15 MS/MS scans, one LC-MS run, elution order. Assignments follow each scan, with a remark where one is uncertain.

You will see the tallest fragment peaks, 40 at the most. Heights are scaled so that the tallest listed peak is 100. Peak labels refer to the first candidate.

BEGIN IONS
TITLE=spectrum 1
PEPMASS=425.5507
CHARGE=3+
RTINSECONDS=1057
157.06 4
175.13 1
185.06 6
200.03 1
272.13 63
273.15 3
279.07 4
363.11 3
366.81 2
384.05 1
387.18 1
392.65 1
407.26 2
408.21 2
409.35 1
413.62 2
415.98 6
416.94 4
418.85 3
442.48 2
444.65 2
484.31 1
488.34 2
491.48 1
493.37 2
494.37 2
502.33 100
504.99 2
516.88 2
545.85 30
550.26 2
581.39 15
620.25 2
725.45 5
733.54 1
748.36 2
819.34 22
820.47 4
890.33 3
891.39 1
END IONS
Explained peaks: 502.33 (b9 2+), 272.13 (y2), 545.85 (y9 2+), 581.39 (y10 2+), 185.06 (b2), 725.45 (b7), 363.11 (b7 2+), 493.37 (b9-H2O 2+), 550.26 (y4)
Peptide matches:
- LAAKPDEYDPR 0.99
Mass error: +0.0 ppm
Backbone bonds with an ion: 4 of 10
Source protein: Probable fructose-bisphosphate aldolase (fbaA, P13243)
Taxon: Bacillus subtilis

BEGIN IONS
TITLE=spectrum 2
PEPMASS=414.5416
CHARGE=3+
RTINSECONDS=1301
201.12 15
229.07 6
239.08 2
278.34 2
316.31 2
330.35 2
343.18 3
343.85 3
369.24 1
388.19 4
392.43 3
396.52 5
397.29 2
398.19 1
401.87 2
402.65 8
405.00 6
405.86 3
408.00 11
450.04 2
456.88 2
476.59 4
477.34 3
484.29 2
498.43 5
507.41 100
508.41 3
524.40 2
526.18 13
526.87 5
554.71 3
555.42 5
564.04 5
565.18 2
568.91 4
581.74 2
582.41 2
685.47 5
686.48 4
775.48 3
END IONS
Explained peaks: 507.41 (y9 2+), 201.12 (a2), 526.18 (b10-NH3 2+), 229.07 (b2), 775.48 (y7), 456.88 (y8 2+)
Peptide matches:
- DITHPIN[+0.9840]SSTR 0.90
Mass error: -1.5 ppm
Backbone bonds with an ion: 3 of 10
Source protein: Putative septation protein SpoVG (spoVG, P28015)
Taxon: Bacillus subtilis

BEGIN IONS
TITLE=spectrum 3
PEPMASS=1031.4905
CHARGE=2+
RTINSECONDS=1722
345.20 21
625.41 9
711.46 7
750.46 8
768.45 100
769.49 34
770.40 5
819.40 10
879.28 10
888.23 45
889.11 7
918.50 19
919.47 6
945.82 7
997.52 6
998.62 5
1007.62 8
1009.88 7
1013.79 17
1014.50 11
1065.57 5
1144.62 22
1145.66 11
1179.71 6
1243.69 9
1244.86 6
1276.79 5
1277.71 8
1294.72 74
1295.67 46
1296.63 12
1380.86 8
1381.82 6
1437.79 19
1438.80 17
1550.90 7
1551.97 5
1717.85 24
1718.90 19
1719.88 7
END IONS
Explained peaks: 768.45 (y8), 1294.72 (b12), 1295.67 (b12 M+1), 888.23 (y17 2+ or b18 2+), 769.49 (y8 M+1), 1717.85 (b17), 1144.62 (y11), 345.20 (y3), 1437.79 (y14), 1718.90 (b17 M+1), 918.50 (b9), 1438.80 (y14 M+1), 1145.66 (y11 M+1), 819.40 (b8), 1243.69 (y12), 625.41 (b6), 1277.71 (b12-NH3), 750.46 (y8-H2O), 1380.86 (y13), 945.82 (y18 2+), 1550.90 (y15), 711.46 (y7), 997.52 (y10), 1179.71 (b11), 919.47 (b9 M+1), 1244.86 (y12 M+1), 1381.82 (y13 M+1), 1551.97 (y15 M+1), 1065.57 (b10), 1276.79 (b12-H2O), 998.62 (y10 M+1)
Peptide matches:
- TADSHLGHVFNDGPGPN[+0.9840]GLR 0.98
Mass error: +0.0 ppm
Backbone bonds with an ion: 11 of 19
Source protein: Peptide methionine sulfoxide reductase MsrB (msrB, P54155)
Taxon: Bacillus subtilis

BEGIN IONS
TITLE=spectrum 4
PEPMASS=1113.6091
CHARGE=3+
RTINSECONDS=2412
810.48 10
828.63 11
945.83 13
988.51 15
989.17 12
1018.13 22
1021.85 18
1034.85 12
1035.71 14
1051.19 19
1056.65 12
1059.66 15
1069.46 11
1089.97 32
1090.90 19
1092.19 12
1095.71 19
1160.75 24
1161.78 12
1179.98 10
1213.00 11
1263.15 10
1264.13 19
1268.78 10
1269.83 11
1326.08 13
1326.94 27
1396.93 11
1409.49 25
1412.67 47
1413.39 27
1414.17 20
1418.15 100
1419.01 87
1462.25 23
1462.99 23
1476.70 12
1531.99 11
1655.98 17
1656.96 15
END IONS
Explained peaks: 1418.15 (y28 2+), 1089.97 (b21 2+), 1326.94 (b13), 1160.75 (y11), 1655.98 (y16), 1059.66 (y10), 1656.96 (y16 M+1), 988.51 (y29 3+), 945.83 (y28 3+ or y8), 1161.78 (y11 M+1), 1269.83 (b12), 828.63 (y16 2+), 1396.93 (y13), 1263.15 (y25 2+)
Peptide matches:
- IYVKPVLAAVKSGKIDGMAHVTGGGFIENIPR at M+1 0.85
Backbone bonds with an ion: 9 of 31
Source protein: Phosphoribosylformylglycinamidine cyclo-ligase (purM, P12043)
Taxon: Bacillus subtilis

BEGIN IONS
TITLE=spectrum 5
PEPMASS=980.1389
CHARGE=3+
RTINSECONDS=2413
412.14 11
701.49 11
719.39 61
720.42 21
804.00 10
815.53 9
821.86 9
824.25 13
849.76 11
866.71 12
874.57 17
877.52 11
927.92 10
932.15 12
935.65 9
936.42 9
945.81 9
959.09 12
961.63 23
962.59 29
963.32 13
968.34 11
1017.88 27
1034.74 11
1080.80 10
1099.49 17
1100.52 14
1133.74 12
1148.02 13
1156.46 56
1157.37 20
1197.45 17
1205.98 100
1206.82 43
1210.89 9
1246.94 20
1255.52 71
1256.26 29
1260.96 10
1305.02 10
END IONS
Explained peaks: 1205.98 (y22 2+), 1255.52 (y23 2+), 1156.46 (y21 2+), 1017.88 (y19 2+), 1099.49 (y20 2+), 1133.74 (y10), 1034.74 (y9), 412.14 (b5-NH3), 1305.02 (y24 2+), 815.53 (y15-H2O 2+), 935.65 (y8)
Peptide matches:
- SGANVVVNYSGNEAKAN[+0.9840]EVVDEIKSMGR 0.50
- SGANVVVNYSGN[+0.9840]EAKANEVVDEIKSMGR 0.25
The site of the modification is ambiguous.

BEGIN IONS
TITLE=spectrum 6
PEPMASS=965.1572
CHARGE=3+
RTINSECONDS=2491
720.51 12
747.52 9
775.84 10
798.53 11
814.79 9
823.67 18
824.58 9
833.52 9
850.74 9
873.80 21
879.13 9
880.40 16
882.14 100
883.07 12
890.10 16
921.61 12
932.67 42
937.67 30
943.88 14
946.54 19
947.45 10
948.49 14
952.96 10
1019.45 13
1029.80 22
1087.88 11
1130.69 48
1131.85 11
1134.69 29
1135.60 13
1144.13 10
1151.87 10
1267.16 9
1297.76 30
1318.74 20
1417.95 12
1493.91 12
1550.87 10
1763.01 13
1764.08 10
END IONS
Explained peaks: 882.14 (y16 2+), 1130.69 (b10), 932.67 (y17 2+), 937.67 (b17 2+), 1297.76 (y11), 1134.69 (y10), 1029.80 (b9 or y19-H2O 2+), 880.40 (b16 2+), 948.49 (y8), 1763.01 (y16), 1135.60 (y10 M+1), 720.51 (y6), 1493.91 (y13), 1131.85 (b10 M+1), 798.53 (b15 2+), 775.84 (y14 2+), 1151.87 (b21 2+), 1550.87 (y14), 1764.08 (y16 M+1), 833.52 (y7 or y15 2+), 747.52 (y13 2+)
Peptide matches:
- M[+15.9949]KTVKVNIVTPDGPVYDADIEMVSVR at M+1 0.55
- M[+15.9949]KTVKVN[+0.9840]IVTPDGPVYDADIEMVSVR 0.35
Either deamidation, or the instrument picked a heavier isotope.
Source protein: ATP synthase epsilon chain (atpC, P37812)
Taxon: Bacillus subtilis

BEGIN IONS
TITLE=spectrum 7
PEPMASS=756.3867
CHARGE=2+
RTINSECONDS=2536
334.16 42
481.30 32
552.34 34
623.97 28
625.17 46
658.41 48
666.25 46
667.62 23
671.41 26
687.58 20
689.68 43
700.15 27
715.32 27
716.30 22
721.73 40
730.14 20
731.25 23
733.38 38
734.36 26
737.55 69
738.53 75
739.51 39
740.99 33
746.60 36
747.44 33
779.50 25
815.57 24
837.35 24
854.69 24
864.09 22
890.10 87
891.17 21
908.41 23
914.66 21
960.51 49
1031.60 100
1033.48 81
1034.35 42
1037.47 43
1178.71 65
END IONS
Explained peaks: 1031.60 (y9), 1178.71 (y10), 960.51 (y8), 658.41 (y11 2+), 666.25 (b6), 1037.47 (b9), 334.16 (b3), 733.38 (y6), 552.34 (b5), 481.30 (b4), 715.32 (y6-H2O), 779.50 (b7), 908.41 (b8)
Peptide matches:
- [+26.0157]-IGHFANIEETLNK 0.70

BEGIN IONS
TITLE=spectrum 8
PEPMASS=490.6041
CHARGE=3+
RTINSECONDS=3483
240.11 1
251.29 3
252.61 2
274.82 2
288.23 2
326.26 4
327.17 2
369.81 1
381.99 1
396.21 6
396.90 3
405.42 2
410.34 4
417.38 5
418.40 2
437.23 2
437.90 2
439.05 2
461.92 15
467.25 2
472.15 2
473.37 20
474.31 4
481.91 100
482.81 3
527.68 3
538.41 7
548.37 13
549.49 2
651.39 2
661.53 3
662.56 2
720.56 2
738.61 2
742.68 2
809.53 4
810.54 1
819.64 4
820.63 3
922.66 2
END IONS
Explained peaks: 461.92 (b9 2+), 548.37 (y4), 538.41 (b5), 417.38 (y3), 326.26 (b6 2+), 819.64 (y7), 410.34 (y7 2+), 809.53 (b8), 661.53 (y5), 820.63 (y7 M+1), 405.42 (b8 2+), 651.39 (b6), 922.66 (b9), 549.49 (y4 M+1), 418.40 (y3 M+1), 662.56 (y5 M+1), 810.54 (b8 M+1)
Peptide matches:
- PNLNVISALMEIR 0.99
Mass error: -11.4 ppm
Backbone bonds with an ion: 5 of 12
Source protein: Succinate dehydrogenase iron-sulfur subunit (sdhB, P08066)
Taxon: Bacillus subtilis

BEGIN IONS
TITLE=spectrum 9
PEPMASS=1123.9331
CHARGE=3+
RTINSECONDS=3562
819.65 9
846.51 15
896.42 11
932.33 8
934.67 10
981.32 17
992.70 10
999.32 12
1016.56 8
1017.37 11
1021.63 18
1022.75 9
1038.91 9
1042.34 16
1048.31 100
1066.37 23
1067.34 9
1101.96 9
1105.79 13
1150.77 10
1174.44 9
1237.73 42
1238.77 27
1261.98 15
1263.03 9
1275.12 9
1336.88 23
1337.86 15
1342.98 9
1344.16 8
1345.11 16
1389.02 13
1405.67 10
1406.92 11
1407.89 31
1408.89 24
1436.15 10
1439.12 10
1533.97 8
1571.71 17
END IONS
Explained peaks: 1048.31 (y29 3+), 1237.73 (y11), 1407.89 (y13), 1238.77 (y11 M+1), 1408.89 (y13 M+1), 1066.37 (b20 2+), 1336.88 (y12), 1021.63 (y9), 1571.71 (y29 2+), 981.32 (b18 2+), 1261.98 (y23 2+), 846.51 (b8), 1337.86 (y12 M+1), 934.67 (y8), 1439.12 (b27 2+), 1150.77 (y10), 1436.15 (y26 2+), 1038.91 (y19 2+), 819.65 (y7), 1022.75 (y9 M+1), 1174.44 (b22 2+), 1533.97 (b14), 1016.56 (b19 2+)
Peptide matches:
- LLLGTGKYPSFDIQKEAVAVSESDILTFAVR at M+2 0.60
- LLLGTGKYPSFDIQ[+0.9840]KEAVAVSESDILTFAVR at M+1 0.35
Either deamidation, or the instrument picked a heavier isotope.
Source protein: Thiazole synthase (thiG, O31618)
Taxon: Bacillus subtilis

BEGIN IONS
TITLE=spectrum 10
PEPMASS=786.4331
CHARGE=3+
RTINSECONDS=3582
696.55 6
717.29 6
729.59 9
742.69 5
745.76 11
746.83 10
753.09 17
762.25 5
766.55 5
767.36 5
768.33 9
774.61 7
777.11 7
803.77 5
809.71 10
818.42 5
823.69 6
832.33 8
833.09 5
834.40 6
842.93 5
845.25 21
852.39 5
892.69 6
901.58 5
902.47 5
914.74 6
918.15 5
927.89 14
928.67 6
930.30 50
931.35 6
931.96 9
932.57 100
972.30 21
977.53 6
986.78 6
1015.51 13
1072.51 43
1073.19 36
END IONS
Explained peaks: 930.30 (y18 2+), 1072.51 (y21 2+), 845.25 (y16 2+), 753.09 (y14 2+), 927.89 (b19 2+), 1015.51 (y20 2+), 809.71 (y15 2+), 832.33 (y7), 696.55 (y13 2+), 901.58 (y17 2+), 852.39 (b9)
Peptide matches:
- VLN[+0.9840]GLGIAIISTSQGVLTDKEAR at M+1 0.70
- VLN[+0.9840]GLGIAIISTSQ[+0.9840]GVLTDKEAR 0.15
Either deamidation, or the instrument picked a heavier isotope.
Source protein: Small ribosomal subunit protein uS8 (rpsH, P12879)
Taxon: Bacillus subtilis

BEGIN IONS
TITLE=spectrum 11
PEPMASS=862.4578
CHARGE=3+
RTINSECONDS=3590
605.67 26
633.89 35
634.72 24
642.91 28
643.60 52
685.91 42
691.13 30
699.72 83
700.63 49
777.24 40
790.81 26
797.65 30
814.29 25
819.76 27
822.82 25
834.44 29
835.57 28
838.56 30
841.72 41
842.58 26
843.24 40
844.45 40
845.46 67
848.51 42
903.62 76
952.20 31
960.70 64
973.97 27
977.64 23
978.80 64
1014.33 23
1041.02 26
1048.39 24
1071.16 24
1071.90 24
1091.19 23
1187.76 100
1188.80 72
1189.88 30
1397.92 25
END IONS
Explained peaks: 1187.76 (y11), 699.72 (b12 2+ or b5), 1188.80 (y11 M+1), 978.80 (b17 2+), 643.60 (b11 2+), 848.51 (b15 2+), 777.24 (y7), 691.13 (b12-H2O 2+), 1071.90 (b19 2+), 1091.19 (b20-H2O 2+), 977.64 (y9)
Peptide matches:
- HYLERVSQ[+0.9840]LTGIPLSIFSVGPDR 0.20
- HYLER[+0.9840]VSQLTGIPLSIFSVGPDR 0.15
The site of the modification is ambiguous.

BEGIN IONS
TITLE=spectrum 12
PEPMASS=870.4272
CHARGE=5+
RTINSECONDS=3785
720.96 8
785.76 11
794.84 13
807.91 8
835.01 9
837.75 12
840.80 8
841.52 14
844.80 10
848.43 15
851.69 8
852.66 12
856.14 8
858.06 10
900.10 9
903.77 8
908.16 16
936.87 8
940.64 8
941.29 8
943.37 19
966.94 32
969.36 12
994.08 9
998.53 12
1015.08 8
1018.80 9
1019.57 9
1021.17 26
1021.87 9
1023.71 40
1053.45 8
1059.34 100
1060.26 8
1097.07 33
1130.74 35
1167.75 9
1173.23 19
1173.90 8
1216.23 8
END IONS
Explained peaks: 1059.34 (b10), 1130.74 (y29 3+), 1097.07 (b29 3+ or y28 3+), 966.94 (y25 3+), 1021.17 (y26 3+), 1173.23 (y30 3+), 835.01 (y15 2+), 900.10 (y23 3+), 1060.26 (b10 M+1), 720.96 (y13 2+), 941.29 (b9-NH3), 1216.23 (y31 3+), 807.91 (y21 3+)
Peptide matches:
- AGQTDDLEQTINYAELYHVC[+57.0215]KDIVEGEPVKLVETLAER at M+2 0.40
- AGQTDDLEQTIN[+0.9840]YAELYHVC[+57.0215]KDIVEGEPVKLVETLAER at M+1 0.25
- AGQTDDLEQ[+0.9840]TINYAELYHVC[+57.0215]KDIVEGEPVKLVETLAER at M+1 0.10
- AGQ[+0.9840]TDDLEQTINYAELYHVC[+57.0215]KDIVEGEPVKLVETLAER at M+1 0.10
Either deamidation, or the instrument picked a heavier isotope.

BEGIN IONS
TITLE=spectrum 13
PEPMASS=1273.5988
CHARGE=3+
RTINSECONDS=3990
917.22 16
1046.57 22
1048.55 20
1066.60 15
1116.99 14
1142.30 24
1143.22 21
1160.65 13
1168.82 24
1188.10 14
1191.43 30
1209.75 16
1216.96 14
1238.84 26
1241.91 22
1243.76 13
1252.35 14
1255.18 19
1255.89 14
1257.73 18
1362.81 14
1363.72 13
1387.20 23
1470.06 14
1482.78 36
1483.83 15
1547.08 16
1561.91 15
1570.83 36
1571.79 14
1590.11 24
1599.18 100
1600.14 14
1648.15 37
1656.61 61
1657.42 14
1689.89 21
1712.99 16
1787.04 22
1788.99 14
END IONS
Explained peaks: 1599.18 (y27 2+), 1656.61 (y28 2+), 1648.15 (y28-H2O 2+), 1570.83 (y26 2+), 1482.78 (y12), 1238.84 (b31 3+), 1387.20 (b24 2+), 1046.57 (y8), 1787.04 (y30 2+), 1048.55 (y17 2+), 1255.18 (y20 2+), 1209.75 (b11), 917.22 (y7), 1483.83 (y12 M+1), 1561.91 (y26-H2O 2+), 1362.81 (y22 2+), 1470.06 (y24 2+)
Peptide matches:
- VFFIDGSN[+0.9840]DVNTYIHDLEKQPILIEWEEDHDS 0.40
- VFFIDGSNDVN[+0.9840]TYIHDLEKQPILIEWEEDHDS 0.35
The site of the modification is ambiguous.

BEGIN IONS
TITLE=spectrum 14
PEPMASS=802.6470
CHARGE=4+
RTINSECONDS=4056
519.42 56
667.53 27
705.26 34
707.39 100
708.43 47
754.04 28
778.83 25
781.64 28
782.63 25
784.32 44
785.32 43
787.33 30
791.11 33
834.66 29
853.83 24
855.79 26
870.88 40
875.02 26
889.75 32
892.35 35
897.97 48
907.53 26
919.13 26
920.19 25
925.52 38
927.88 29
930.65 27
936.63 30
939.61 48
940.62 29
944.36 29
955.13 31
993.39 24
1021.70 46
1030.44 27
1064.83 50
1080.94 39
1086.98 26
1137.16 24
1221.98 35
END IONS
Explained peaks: none
Peptide matches: not identified

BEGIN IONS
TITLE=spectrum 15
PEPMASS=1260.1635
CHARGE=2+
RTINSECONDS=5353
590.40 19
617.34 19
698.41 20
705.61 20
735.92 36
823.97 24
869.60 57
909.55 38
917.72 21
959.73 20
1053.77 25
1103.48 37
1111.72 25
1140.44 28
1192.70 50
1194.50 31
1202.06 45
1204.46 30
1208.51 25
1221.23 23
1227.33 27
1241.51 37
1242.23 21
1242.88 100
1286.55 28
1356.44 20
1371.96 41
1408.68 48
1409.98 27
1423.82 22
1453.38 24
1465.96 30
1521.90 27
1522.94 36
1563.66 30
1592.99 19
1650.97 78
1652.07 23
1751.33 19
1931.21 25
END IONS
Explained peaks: 1650.97 (y16), 869.60 (b8), 1408.68 (y14), 1521.90 (y15), 1111.72 (b10), 1053.77 (y20 2+), 1652.07 (y16 M+1), 917.72 (y9), 705.61 (y7), 590.40 (y6)
Peptide matches:
- EVGQEVKVEIFSAGEIVDVTGVSK 0.90
Mass error: -1.7 ppm
Backbone bonds with an ion: 7 of 23
Source protein: Large ribosomal subunit protein uL3 (rplC, P42920)
Taxon: Bacillus subtilis

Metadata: Origin (species): Bacillus subtilis subsp. subtilis str. 168. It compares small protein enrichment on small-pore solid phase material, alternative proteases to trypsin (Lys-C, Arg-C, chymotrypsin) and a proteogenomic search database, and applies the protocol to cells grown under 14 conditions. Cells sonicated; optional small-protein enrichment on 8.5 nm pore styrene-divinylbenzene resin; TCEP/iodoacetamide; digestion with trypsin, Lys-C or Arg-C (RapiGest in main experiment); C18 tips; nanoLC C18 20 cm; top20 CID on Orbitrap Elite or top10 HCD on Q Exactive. Recorded for this sample: strain: 168 trp+; material: cells (intracellular proteins); extract: Arg-C digest; method: LTQ Orbitrap Elite, CID. Digestion: trypsin. The spectra were recorded with CID fragmentation. The fragment scans are low resolution (about ±0.5 m/z).